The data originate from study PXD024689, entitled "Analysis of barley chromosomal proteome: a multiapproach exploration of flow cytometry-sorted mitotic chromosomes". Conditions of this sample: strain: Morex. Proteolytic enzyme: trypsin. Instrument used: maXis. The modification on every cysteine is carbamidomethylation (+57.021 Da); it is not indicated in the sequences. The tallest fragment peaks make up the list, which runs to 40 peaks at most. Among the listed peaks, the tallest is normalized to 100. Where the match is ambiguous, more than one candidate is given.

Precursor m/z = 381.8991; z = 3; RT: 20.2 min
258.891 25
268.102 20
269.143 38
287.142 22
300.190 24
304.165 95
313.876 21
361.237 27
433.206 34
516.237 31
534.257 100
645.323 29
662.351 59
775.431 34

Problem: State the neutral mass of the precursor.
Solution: Subtract 1.00728 from the m/z and multiply the result by 3: 1142.675 Da.

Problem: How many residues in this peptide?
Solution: It has 10 residues.

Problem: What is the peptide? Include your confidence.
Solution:
1) ALLALKTEER, 0.99

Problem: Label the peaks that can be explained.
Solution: 287.142 is y2-NH3; 304.165 is y2; 433.206 is y3; 516.237 is y4-H2O; 534.257 is y4; 645.323 is y5-NH3; 662.351 is y5; 775.431 is y6

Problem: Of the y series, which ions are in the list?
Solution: y2, y3, y4, y5 and y6.